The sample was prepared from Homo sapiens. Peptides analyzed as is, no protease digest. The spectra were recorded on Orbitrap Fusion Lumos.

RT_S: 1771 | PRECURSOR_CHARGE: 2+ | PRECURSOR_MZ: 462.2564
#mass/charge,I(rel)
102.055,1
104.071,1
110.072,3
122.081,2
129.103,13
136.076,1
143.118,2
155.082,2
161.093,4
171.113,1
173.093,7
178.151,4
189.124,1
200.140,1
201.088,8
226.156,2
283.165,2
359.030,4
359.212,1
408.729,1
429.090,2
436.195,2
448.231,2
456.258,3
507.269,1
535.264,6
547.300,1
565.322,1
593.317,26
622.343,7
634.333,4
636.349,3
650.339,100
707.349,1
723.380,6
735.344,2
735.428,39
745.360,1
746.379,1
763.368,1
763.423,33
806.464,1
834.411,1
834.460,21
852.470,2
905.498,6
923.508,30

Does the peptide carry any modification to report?
Modifications to report: none.

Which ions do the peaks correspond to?
m/z 161.093: y2 +AA
m/z 852.470: y8
m/z 593.317: b5
m/z 650.339: b6 +G
m/z 763.423: b7 +L
m/z 834.460: b8 +A
m/z 408.729: b8-18^2
m/z 565.322: a5
m/z 622.343: a6
m/z 735.428: a7
m/z 806.464: a8
m/z 923.508: precursor
m/z 143.118: int GL-28
m/z 171.113: int GL
m/z 110.072: imm(H)

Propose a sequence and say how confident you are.
1. AHRIDGLAA | strong
2. RELGHGALA | very weak
More than one peptide fits the precursor and some of the fragments.

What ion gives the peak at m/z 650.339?
m/z 650.339 is b6: the first 6 residues (AHRIDG), charge 1+.

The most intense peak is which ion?
Identity of m/z 650.339: b6 - the first 6 residues (AHRIDG), charge 1+.

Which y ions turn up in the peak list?
y2 and y8.